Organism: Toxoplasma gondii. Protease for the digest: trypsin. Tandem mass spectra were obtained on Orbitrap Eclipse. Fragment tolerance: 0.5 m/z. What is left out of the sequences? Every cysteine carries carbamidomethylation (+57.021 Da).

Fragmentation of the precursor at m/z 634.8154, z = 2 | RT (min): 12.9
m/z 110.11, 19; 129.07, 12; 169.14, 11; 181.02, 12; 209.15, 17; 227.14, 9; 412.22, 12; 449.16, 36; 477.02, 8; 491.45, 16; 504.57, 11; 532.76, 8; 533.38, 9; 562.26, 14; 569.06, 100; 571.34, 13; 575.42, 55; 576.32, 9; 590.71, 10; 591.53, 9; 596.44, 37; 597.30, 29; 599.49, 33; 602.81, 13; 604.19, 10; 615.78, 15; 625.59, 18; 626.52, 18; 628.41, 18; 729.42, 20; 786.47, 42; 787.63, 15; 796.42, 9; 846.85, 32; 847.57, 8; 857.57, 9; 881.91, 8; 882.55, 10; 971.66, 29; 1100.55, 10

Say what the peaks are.
575.42 → y6
786.47 → y9
599.49 → y13^2
597.30 → b7
971.66 → y11
729.42 → y8
787.63 → y9 iso1
412.22 → b4
129.07 → y1-18
169.14 → b2
1100.55 → y12
576.32 → y6 iso1
857.57 → y10

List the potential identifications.
  APENAGGPANAATK (very high)

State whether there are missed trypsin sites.
Missed sites: 0.

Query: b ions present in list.
b2, b4 and b7.

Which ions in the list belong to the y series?
y6, y8, y9, y10, y11, y12 and y13.